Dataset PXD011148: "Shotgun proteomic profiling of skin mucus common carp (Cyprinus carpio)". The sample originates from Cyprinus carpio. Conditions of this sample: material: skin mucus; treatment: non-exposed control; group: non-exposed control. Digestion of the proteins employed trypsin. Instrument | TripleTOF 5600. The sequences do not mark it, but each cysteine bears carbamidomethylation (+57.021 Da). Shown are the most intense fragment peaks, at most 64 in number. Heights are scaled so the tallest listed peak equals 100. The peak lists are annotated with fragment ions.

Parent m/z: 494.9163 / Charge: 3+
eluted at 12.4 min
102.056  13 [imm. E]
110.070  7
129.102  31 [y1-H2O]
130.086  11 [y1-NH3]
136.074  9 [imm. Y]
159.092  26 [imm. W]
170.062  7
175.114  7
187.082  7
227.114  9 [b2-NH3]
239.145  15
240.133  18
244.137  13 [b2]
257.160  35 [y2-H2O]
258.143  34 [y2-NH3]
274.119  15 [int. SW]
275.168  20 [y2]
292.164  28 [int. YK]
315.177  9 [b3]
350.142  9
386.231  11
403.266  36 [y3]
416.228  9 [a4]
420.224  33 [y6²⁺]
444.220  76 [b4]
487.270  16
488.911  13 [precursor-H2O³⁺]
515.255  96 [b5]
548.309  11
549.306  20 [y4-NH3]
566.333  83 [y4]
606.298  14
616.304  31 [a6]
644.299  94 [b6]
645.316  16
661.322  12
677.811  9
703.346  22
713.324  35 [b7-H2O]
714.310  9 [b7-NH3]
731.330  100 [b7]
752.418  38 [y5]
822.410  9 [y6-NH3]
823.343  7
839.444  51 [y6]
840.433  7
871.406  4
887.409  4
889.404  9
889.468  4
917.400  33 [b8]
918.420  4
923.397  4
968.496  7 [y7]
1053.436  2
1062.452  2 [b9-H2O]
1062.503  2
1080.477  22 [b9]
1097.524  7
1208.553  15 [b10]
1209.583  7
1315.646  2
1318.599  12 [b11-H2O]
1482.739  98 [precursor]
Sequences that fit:
#1 SRAEAESWYKQK (confidence 99%)
Modified residues: none
Chemical formula: C65H99N19O21
Precursor mass error: +0.5 ppm
Share of listed intensity explained: 83%
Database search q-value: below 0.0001